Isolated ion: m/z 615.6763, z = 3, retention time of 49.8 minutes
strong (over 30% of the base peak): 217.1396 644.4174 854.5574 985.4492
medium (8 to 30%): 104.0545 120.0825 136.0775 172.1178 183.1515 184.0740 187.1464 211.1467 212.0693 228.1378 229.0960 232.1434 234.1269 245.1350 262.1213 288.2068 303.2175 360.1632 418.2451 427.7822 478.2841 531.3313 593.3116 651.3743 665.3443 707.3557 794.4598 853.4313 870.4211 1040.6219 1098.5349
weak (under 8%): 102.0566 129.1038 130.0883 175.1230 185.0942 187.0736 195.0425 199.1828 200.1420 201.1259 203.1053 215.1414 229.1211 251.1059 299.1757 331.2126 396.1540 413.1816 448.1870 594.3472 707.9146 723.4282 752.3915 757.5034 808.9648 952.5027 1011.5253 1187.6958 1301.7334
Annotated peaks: 102.0566 is imm(E), 120.0825 is imm(F), 129.1038 is y(1)-H2O, 130.0883 is y(1)-NH3, 212.0693 is b(2)-NH3, 229.0960 is b(2), 303.2175 is y(2), 413.1816 is b(4)-H2O, 418.2451 is y(3), 427.7822 is y(7)^2, 448.1870 is internal-NFGE, 531.3313 is y(4), 594.3472 is y(10)^2, 644.4174 is y(5), 651.3743 is y(11)^2, 707.9146 is y(12)^2, 757.5034 is y(6), 808.9648 is y(14)^2, 854.5574 is y(7), 1040.6219 is y(9), 1187.6958 is y(10), 1301.7334 is y(11)
First choice: NNTTINFGEPIIIDRK
Posterior probability: 99%
Competing matches: n/a
Modifications: none
Molecular formula: C81H133N23O26
Bond coverage: 11 of 15
Neutral mass: 1844.007 Da
Order not shown by the fragments: G8-E9, R15-K16

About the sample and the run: The digesting enzyme was trypsin. MS instrument: Q Exactive HF-X | fragmentation: HCD.